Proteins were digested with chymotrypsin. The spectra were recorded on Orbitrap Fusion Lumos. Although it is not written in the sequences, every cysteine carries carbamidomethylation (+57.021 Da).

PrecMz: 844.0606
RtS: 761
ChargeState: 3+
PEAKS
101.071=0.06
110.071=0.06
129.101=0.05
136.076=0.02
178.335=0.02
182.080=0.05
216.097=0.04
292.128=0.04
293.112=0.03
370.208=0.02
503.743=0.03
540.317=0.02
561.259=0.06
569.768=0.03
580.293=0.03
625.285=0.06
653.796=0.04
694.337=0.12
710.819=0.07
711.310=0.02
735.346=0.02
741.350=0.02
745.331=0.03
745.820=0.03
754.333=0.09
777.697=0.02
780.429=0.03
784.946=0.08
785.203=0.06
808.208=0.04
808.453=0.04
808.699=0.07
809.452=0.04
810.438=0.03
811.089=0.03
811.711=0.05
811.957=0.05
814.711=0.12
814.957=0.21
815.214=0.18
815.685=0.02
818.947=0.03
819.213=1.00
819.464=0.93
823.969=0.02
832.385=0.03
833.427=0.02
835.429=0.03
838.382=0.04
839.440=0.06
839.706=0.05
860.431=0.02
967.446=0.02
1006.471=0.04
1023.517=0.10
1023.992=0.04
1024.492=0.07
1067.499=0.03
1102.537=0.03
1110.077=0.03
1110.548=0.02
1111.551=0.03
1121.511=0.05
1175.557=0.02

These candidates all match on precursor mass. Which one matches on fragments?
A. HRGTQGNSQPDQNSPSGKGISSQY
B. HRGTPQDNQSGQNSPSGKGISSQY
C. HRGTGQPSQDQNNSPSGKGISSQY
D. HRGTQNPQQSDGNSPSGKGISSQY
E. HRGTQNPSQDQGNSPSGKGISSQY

E

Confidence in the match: confident
Assigned peaks: 101.07 is imm Q; 110.07 is imm H; 136.08 is imm Y; 182.08 is y1; 292.13 is y2-H2O; 293.11 is y2-NH3; 370.21 is int(PSGK); 503.74 is b9++; 540.32 is int(PSGKGI); 561.26 is b10++; 580.29 is b5; 625.29 is b11++; 653.80 is b12++; 694.34 is b6; 710.82 is b13++; 745.33 is b14-H2O++; 745.82 is b14-NH3++; 754.33 is b14++; 838.38 is p-NH3+++; 839.44 is y8; 967.45 is b19++; 1006.47 is b9; 1023.52 is y10; 1023.99 is b20++; 1024.49 is b20++ isotope; 1067.50 is b21++; 1110.55 is y11; 1111.55 is y11 isotope; 1121.51 is b10